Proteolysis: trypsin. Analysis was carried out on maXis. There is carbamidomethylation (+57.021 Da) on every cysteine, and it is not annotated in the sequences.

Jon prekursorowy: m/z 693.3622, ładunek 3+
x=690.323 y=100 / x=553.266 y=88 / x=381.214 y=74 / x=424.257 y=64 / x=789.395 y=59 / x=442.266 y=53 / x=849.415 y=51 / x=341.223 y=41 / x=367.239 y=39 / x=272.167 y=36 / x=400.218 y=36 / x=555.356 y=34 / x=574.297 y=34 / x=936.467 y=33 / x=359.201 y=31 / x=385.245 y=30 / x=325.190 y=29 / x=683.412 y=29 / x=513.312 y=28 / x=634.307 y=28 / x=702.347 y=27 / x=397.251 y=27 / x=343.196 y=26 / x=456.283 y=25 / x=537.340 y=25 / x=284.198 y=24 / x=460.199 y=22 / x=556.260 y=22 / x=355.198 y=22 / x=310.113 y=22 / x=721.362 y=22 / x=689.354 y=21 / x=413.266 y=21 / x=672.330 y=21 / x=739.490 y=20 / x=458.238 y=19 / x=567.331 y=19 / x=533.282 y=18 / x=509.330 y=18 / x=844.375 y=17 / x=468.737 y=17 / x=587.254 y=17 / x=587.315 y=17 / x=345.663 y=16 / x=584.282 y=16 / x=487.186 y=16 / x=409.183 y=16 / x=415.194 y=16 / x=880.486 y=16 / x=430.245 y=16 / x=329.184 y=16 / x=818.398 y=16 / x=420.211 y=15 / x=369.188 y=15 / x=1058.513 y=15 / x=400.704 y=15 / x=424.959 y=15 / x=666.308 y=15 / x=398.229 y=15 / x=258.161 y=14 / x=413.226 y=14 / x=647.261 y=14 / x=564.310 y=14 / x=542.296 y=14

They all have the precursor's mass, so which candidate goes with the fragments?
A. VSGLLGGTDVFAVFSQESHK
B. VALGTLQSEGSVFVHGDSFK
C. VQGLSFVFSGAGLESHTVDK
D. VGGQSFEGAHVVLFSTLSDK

B. The counts of b and y ions that match are 0 for A, 13 for B, 0 for C and 0 for D.

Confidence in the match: firm, 99%
Peak identities:
y3 381.214
y5 553.266
y6 690.323
y6++ 345.663
y7 789.395
y8 936.467
y8++ 468.737
b3 284.198
b4 341.223
b5 442.266
b6 555.356
b7 683.412
b17++ 849.415
b5-H2O 424.257
b6-H2O 537.340
internal HGD 310.113
internal LQS 329.184
internal LGTL 385.245
internal GTLQ 400.218
internal VHGD 409.183